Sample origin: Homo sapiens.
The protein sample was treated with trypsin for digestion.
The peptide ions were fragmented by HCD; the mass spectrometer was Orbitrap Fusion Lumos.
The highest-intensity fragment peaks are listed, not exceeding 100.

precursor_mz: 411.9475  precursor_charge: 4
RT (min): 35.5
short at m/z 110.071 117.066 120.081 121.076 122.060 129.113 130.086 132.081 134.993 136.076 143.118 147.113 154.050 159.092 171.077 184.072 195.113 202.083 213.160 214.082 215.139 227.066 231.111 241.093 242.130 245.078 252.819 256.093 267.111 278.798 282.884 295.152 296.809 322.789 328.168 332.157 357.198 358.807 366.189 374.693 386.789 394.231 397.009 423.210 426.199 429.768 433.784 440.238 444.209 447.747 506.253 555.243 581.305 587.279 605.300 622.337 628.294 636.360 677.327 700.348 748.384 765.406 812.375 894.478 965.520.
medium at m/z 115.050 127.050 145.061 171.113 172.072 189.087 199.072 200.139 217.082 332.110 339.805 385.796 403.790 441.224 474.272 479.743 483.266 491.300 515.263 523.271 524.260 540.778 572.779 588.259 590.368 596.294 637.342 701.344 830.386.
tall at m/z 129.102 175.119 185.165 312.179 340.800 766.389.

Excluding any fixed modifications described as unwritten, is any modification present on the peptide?
Yes. To report: oxidation on M12 and deamidation on Q13.

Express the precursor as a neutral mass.
In daltons, 1643.761, from (m/z − 1.00728) × 4.

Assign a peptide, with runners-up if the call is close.
LGGGSEDAKEIM(ox)Q(deam)HR (0.99)

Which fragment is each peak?
110.07 [imm H], 129.11 [imm R], 143.12 [a2], 171.11 [b2], 172.07 [int(GGG)], 175.12 [y1], 184.07 [int(GGS-H2O)], 200.14 [a3], 202.08 [int(GGS)], 295.15 [y2-NH3], 312.18 [y2], 332.11 [int(SED)], 423.21 [y3-H2O], 441.22 [y3], 444.21 [int(EDAK)], 447.75 [y7-CH4SO++], 479.74 [y7++], 483.27 [y8-CH4SO++], 506.25 [y8-H2O++], 515.26 [y8++], 524.26 [y4-CH4SO], 540.78 [y9-CH4SO++], 572.78 [y9++], 588.26 [y4], 628.29 [y10-H2O++], 637.34 [y5-CH4SO], 701.34 [y5], 766.39 [y6-CH4SO], 812.38 [y6-H2O], 830.39 [y6], 894.48 [y7-CH4SO], 965.52 [y8-CH4SO]